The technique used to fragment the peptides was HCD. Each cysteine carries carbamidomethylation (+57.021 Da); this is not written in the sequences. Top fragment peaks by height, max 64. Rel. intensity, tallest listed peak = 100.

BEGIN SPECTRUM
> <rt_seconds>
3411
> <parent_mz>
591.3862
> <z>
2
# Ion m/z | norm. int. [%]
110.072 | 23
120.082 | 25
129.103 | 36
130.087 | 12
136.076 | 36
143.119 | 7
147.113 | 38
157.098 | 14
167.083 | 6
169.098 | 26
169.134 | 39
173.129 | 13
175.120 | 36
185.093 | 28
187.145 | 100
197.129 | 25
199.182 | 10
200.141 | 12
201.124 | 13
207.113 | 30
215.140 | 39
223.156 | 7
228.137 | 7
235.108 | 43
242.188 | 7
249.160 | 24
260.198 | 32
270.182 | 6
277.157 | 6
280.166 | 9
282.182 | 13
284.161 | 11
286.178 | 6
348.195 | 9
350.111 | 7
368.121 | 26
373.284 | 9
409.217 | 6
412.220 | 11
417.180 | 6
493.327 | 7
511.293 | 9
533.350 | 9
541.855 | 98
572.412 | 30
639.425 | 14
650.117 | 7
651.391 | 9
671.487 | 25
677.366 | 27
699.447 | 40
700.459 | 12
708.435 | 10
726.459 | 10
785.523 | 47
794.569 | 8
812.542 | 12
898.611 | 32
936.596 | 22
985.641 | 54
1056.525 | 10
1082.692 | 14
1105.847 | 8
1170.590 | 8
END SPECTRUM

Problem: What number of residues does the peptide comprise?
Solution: Its length is 11 residues.

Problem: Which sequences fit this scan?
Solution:
* VPSLNVAKLLK (prob. 99%)

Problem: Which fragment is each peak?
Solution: [(129.10, "y(1)-H2O"), (130.09, "y(1)-NH3"), (147.11, "y(1)"), (169.13, "a(2)"), (197.13, "b(2)"), (242.19, "y(2)-H2O"), (260.20, "y(2)"), (284.16, "b(3)"), (373.28, "y(3)"), (412.22, "int(PSLN)"), (493.33, "y(9)^2"), (511.29, "b(5)"), (541.86, "y(10)^2"), (572.41, "y(5)"), (671.49, "y(6)"), (785.52, "y(7)"), (898.61, "y(8)"), (985.64, "y(9)"), (1082.69, "y(10)")]

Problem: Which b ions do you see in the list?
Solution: b2, b3 and b5.

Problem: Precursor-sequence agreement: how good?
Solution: Computed m/z 591.3844, giving +3.0 ppm error.

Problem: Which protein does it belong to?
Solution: Exocyst complex component 3 (EXOC3, O60645), residues 735 to 745.

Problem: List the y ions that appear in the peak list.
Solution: y1, y2, y3, y5, y6, y7, y8, y9 and y10.